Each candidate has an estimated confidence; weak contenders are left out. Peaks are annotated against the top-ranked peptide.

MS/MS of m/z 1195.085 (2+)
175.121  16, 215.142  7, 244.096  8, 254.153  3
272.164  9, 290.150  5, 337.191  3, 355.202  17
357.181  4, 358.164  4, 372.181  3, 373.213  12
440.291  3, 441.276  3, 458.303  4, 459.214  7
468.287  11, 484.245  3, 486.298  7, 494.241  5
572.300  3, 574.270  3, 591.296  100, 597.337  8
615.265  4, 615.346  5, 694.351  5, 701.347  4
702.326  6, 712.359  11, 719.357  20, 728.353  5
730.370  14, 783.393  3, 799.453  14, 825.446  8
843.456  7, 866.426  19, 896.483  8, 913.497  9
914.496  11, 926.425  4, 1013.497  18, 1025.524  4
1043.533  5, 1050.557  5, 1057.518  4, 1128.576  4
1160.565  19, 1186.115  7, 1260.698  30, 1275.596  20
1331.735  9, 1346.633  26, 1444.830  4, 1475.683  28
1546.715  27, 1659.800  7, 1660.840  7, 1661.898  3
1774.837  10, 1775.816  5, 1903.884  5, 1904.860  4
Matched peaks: 175.121 -> y1, 215.142 -> int(LT), 254.153 -> b3-H2O, 272.164 -> b3, 290.150 -> y2, 355.202 -> b4-H2O, 358.164 -> int(LED), 373.213 -> b4, 458.303 -> a5, 459.214 -> int(TLED), 468.287 -> b5-H2O, 486.298 -> b5, 494.241 -> y4, 574.270 -> y5-NH3, 591.296 -> y5, 597.337 -> b6-H2O, 615.346 -> b6, 701.347 -> y6-H2O, 702.326 -> y6-NH3, 712.359 -> b7-H2O, 719.357 -> y6, 730.370 -> b7, 825.446 -> b8-H2O, 843.456 -> b8, 866.426 -> y7, 896.483 -> b9-H2O, 914.496 -> b9, 1013.497 -> y8, 1025.524 -> b10-H2O, 1043.533 -> b10, 1160.565 -> y9, 1275.596 -> y10, 1346.633 -> y11, 1475.683 -> y12, 1546.715 -> y13, 1659.800 -> y14, 1774.837 -> y15, 1903.884 -> y16
Candidate sequences:
1. TGLTLEDLAEADFFFQPGFDR - 99%
Modified residues: none
Monoisotopic mass: 2388.1274 Da
Intensity explained: 76%
Cleavages seen: 17 of 20
Order taken from the database: T1-L3, G18-F19

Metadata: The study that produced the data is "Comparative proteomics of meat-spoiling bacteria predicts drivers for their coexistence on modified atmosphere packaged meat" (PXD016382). Sample conditions: material: bacterial cells; medium: meat simulation medium; time: exponential growth phase. The peptides result from digestion with trypsin. Measured on Q Exactive HF-X (HCD).